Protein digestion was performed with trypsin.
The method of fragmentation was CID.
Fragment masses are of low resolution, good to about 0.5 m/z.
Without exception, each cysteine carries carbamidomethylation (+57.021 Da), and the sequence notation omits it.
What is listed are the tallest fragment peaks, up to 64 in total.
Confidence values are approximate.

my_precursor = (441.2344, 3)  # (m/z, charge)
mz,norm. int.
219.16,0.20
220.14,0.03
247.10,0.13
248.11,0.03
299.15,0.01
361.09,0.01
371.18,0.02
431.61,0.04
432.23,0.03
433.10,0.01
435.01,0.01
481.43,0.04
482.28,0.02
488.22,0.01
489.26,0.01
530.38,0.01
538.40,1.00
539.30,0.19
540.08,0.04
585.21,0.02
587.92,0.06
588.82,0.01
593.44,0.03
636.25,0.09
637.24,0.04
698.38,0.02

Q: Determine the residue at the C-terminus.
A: K (lysine).

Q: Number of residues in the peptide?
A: A total of 11 residues.

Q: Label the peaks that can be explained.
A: 431.61 = y7^2, 481.43 = y8^2, 538.40 = y9^2, 587.92 = y10^2, 247.10 = b2, 219.16 = a2

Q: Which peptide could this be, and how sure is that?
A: FVNVDRPFAEK (almost certain, 99%)